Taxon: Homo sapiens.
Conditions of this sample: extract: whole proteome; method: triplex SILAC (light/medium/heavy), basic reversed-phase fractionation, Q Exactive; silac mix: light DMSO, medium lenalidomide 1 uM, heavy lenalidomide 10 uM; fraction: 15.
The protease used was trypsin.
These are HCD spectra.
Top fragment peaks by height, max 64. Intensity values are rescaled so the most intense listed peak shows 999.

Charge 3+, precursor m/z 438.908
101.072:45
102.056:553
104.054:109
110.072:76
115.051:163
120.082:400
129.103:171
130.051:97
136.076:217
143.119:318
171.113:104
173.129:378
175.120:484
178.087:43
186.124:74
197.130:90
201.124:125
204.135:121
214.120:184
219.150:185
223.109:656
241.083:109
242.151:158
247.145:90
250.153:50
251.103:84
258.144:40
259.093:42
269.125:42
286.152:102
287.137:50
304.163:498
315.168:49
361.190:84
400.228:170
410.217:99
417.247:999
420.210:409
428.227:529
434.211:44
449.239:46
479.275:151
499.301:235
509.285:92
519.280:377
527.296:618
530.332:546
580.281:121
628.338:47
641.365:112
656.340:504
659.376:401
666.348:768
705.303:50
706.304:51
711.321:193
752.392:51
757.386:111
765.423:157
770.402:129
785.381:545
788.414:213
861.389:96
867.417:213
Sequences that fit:
  ERAAVEELLER (almost certain)
Calculated monoisotopic mass: 1313.6939 Da | Taxon: Homo sapiens | Neutral mass: 1313.702 Da | Residues the ladder does not order: E1-R2
What each peak is: 417.247 -> y3 | 527.296 -> b5 | 102.056 -> a1 | 530.332 -> y4 | 785.381 -> b7 | 428.227 -> b4 | 656.340 -> b6 | 304.163 -> y2 | 175.120 -> y1 | 659.376 -> y5 | 143.119 -> internal AV-CO | 499.301 -> a5 | 788.414 -> y6 | 242.151 -> internal AAV | 770.402 -> y6-H2O | 641.365 -> y5-H2O | 757.386 -> a7 | 241.083 -> internal EE-H2O | 171.113 -> internal AV | 286.152 -> b2 | 410.217 -> b4-H2O | 509.285 -> b5-H2O | 287.137 -> y2-NH3 | 259.093 -> internal EE | 269.125 -> b2-NH3